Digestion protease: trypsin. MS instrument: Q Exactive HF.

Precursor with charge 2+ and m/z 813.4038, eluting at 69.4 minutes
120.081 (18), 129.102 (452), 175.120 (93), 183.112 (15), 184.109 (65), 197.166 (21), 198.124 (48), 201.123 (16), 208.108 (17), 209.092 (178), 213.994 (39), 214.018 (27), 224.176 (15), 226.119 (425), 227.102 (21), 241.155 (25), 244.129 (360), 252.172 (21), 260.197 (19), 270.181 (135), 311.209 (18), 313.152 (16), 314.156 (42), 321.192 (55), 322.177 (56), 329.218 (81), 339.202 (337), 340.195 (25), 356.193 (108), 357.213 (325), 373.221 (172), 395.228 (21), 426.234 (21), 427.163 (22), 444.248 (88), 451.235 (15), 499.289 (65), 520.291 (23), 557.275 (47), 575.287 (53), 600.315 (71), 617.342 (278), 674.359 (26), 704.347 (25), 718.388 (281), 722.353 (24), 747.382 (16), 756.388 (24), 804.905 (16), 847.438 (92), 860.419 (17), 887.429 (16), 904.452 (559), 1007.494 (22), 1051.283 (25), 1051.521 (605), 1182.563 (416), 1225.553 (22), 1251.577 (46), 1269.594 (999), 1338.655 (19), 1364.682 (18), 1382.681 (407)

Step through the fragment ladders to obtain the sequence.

Precursor m/z 813.4038, charge 2+, neutral mass 1624.793 Da.

We read the y series from the C-terminus, starting from water plus a proton (19.018):
y1 175.120: +156.102 = R
y3 373.221: +198.101 = a gap consistent with P + T
y4 520.291: +147.070 = F
y5 617.342: +97.051 = P
y6 718.388: +101.046 = T
y7 847.438: +129.050 = E
y8 904.452: +57.014 = G
y9 1051.521: +147.069 = F
y10 1182.563: +131.042 = M
y11 1269.594: +87.031 = S
y12 1382.681: +113.087 = L/I
The last y ion falls 243.12 short of MH+, which corresponds to a gap consistent with D + K, or G + W, or R + S

Reading from the N-terminal end, the b series starts at a proton (1.007):
b2 244.129: +243.122 = a gap consistent with D + K, or R + S
b3 357.213: +113.084 = L/I
b4 444.248: +87.035 = S
b5 575.287: +131.039 = M
b6 722.353: +147.066 = F

Sequence with mass gaps: (243.122 Da)LSMFGETPF(198.101 Da)R. L stands for leucine or isoleucine, which have the same mass.

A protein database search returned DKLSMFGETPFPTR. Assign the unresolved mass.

243.122 = DK (calculated 243.122)
198.101 = PT (calculated 198.100)
Its calculated mass is 1624.792 Da, and the precursor gives 1624.793.

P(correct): 99%
Fragment annotation: 120.081 imm. F; 175.120 y1; 183.112 internal LS-H2O; 201.123 internal LS; 226.119 b2-H2O; 227.102 b2-NH3; 244.129 b2; 329.218 a3; 339.202 b3-H2O; 356.193 y3-NH3; 357.213 b3; 373.221 y3; 426.234 b4-H2O; 444.248 b4; 520.291 y4; 557.275 b5-H2O; 575.287 b5; 600.315 y5-NH3; 617.342 y5; 704.347 b6-H2O; 718.388 y6; 722.353 b6; 747.382 y13-NH3 2+; 847.438 y7; 887.429 y8-NH3; 904.452 y8; 1051.521 y9; 1182.563 y10; 1251.577 y11-H2O; 1269.594 y11; 1364.682 y12-H2O; 1382.681 y12